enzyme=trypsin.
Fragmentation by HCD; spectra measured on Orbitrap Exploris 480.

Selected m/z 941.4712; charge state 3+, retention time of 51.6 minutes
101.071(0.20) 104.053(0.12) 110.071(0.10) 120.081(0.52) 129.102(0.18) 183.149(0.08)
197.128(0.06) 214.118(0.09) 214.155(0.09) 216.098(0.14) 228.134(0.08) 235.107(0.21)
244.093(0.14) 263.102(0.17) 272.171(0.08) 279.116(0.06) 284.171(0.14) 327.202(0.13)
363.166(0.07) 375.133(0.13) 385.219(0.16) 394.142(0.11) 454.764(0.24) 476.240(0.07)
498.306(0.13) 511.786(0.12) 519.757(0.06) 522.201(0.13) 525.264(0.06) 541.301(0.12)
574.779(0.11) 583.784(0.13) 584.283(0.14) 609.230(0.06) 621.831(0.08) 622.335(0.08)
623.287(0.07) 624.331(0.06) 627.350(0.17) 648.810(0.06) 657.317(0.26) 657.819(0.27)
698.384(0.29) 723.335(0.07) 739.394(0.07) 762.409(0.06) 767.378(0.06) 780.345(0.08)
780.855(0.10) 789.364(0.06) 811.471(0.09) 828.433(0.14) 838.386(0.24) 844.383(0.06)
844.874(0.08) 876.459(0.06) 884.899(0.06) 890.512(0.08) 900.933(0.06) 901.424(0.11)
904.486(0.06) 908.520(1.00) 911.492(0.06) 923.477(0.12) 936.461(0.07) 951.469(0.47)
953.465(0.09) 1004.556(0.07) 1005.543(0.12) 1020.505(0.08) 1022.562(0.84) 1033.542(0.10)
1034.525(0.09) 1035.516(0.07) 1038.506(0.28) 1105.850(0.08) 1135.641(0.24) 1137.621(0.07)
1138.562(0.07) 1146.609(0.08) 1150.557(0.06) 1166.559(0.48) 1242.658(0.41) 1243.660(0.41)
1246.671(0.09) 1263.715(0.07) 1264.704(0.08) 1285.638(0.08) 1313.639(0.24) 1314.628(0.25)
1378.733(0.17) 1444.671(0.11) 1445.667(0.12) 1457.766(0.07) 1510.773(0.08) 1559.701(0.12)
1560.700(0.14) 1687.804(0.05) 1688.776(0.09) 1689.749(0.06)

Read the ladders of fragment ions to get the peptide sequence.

For the precursor at m/z 941.4712 in charge state 3+, the neutral mass is 2821.392 Da.

In the y series, reading runs from the C-terminus and begins at water plus a proton (19.018):
y2 284.171: +265.153 = possibly H + K
y3 385.219: +101.048 = T
y4 498.306: +113.087 = L/I
y5 627.350: +129.044 = E
y6 698.384: +71.034 = A
y7 811.471: +113.087 = L/I
y8 908.520: +97.049 = P
y9 1022.562: +114.042 = N
y10 1135.641: +113.079 = L/I
y11 1263.715: +128.074 = Q
y12 1378.733: +115.018 = D
The gap from the last y ion to the whole peptide (MH+) is 1443.67, which corresponds to a gap, left open

b series, reading in from the N-terminus, initial value a proton (1.007):
b2 263.102: +262.095 = possibly D + F, or M + M
b? 623.287: +360.185 = a gap, left open
b? 838.386: +215.099 = possibly N + T, or Q + S
b? 951.469: +113.083 = L/I
b? 1038.506: +87.037 = S
b? 1166.559: +128.053 = Q
b? 1313.639: +147.080 = F
b? 1444.671: +131.032 = M
b? 1559.701: +115.030 = D

Result: <262.095><360.185><215.099>LSQFMDQLNPLAELT<265.153>, incomplete where a mass is shown. Leu and Ile weigh the same, so both are written L.

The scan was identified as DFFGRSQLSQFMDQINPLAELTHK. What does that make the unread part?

DF accounts for the 262.095 gap (calc. 262.095).
FGR accounts for the 360.185 gap (calc. 360.191).
SQ accounts for the 215.099 gap (calc. 215.091).
HK accounts for the 265.153 gap (calc. 265.154).
Whole peptide: calculated 2821.386 Da, measured 2821.392.

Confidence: secure
Peak labels: 101.071 [immonium Q] | 104.053 [immonium M] | 110.071 [immonium H] | 120.081 [immonium F] | 129.102 [y1-H2O] | 216.098 [internal SQ] | 228.134 [internal IN] | 235.107 [a2] | 244.093 [internal DQ] | 263.102 [b2] | 279.116 [internal FM] | 284.171 [y2] | 363.166 [internal SQF] | 375.133 [internal MDQ] | 385.219 [y3] | 394.142 [internal FMD] | 454.764 [y8^2] | 476.240 [b8^2] | 498.306 [y4] | 511.786 [y9^2] | 519.757 [b9^2] | 522.201 [internal QFMD] | 574.779 [b10-H2O^2] | 583.784 [b10^2] | 584.283 [b10^2 isotope] | 623.287 [b5] | 627.350 [y5] | 648.810 [b11-NH3^2] | 657.317 [b11^2] | 657.819 [b11^2 isotope] | 698.384 [y6] | 780.345 [b13^2] | 811.471 [y7] | 838.386 [b7] | 844.383 [b14^2] | 890.512 [y8-H2O] | 900.933 [b15^2] | 908.520 [y8] | 923.477 [a8] | 936.461 [y16^2] | 951.469 [b8] | 1004.556 [y9-H2O] | 1005.543 [y9-NH3] | 1020.505 [b9-H2O] | 1022.562 [y9] | 1038.506 [b9] | 1135.641 [y10] | 1138.562 [a10] | 1166.559 [b10] | 1246.671 [y11-NH3] | 1263.715 [y11] | 1285.638 [a11] | 1313.639 [b11] | 1378.733 [y12] | 1444.671 [b12] | 1445.667 [b12 isotope] | 1559.701 [b13] | 1560.700 [b13 isotope]